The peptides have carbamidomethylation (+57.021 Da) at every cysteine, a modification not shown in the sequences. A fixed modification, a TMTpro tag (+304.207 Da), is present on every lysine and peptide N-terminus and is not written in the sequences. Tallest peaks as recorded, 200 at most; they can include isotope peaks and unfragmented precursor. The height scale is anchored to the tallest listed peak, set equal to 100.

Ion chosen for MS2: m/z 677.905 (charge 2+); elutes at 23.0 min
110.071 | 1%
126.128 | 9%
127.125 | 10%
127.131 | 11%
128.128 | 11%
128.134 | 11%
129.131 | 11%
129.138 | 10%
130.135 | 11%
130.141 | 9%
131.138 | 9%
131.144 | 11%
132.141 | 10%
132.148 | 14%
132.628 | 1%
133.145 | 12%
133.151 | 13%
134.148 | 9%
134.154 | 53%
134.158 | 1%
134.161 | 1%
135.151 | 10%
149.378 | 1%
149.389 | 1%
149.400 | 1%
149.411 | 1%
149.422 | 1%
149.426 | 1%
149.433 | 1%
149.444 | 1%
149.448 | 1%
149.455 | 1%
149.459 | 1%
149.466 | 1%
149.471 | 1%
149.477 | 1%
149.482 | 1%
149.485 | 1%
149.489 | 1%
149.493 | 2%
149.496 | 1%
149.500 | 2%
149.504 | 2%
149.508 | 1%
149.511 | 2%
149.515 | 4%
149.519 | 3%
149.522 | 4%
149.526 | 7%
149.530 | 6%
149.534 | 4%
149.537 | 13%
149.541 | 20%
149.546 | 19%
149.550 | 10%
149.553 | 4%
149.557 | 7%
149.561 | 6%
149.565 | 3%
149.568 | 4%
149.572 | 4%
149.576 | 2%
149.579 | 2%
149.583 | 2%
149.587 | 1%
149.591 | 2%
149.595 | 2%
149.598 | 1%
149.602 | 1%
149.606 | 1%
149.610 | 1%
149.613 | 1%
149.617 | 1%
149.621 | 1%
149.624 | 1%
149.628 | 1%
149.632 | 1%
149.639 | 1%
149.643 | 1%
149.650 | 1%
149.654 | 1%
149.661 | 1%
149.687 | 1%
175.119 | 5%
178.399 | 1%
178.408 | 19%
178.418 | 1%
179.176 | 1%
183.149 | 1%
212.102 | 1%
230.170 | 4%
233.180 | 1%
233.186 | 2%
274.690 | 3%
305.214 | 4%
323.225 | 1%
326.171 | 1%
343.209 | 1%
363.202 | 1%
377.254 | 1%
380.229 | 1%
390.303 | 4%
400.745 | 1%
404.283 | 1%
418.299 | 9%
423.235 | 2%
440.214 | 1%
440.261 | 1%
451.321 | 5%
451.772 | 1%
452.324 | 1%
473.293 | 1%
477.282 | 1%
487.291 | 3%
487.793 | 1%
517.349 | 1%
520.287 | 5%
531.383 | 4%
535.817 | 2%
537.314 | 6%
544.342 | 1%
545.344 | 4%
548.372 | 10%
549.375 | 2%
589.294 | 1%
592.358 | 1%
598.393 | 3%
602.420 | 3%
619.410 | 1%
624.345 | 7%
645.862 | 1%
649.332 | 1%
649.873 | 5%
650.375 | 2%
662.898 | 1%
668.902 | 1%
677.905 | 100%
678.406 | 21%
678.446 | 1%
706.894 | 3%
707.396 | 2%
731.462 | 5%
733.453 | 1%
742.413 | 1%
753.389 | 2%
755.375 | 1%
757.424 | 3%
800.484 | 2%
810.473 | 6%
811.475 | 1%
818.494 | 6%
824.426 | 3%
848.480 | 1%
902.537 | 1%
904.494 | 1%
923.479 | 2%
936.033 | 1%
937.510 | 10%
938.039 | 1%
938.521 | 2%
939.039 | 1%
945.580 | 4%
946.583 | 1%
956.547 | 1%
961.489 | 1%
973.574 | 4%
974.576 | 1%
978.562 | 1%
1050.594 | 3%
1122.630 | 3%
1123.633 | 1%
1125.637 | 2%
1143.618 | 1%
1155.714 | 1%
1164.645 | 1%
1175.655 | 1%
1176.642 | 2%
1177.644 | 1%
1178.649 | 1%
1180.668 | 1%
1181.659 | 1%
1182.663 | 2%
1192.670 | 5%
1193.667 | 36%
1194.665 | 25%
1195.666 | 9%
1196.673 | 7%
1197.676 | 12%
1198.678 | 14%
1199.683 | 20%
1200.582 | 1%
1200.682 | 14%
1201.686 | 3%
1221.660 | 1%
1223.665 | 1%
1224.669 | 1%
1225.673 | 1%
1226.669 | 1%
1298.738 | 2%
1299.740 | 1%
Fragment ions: 677.905: precursor++; 134.154: reporter ion; 678.406: precursor++ isotope; 132.148: reporter ion; 133.151: reporter ion; 133.145: reporter ion; 129.131: reporter ion; 130.135: reporter ion; 128.128: reporter ion; 131.144: reporter ion; 127.131: reporter ion; 128.134: reporter ion; 135.151: reporter ion; 132.141: reporter ion; 129.138: reporter ion; 937.510: y9+; 127.125: reporter ion; 126.128: reporter ion; 130.141: reporter ion; 131.138: reporter ion; 418.299: b1+; 134.148: reporter ion; 624.345: y6+; 537.314: y5+; 818.494: b5+; 175.119: y1+; 520.287: y5-NH3+; 731.462: b4+; 305.214: tag ion; 390.303: a1+; 531.383: b2+; 824.426: y8+; 602.420: b3+; 800.484: b5-H2O+; 423.235: y4-NH3+; 938.521: y9+ isotope; 753.389: y7+; 668.902: precursor-H2O++; 134.158: reporter ion; 134.161: reporter ion; 440.261: y4+; 343.209: y3+
Sequences that fit:
#1 ILAESPPPAR: secure
Bond coverage: 8 of 9
Species: Homo sapiens
Measured neutral mass: 1353.795 Da

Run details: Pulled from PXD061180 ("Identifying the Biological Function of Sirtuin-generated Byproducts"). The material is from Homo sapiens. Proteolysis: trypsin. Tandem mass spectra were obtained on Orbitrap Fusion Lumos by means of HCD fragmentation.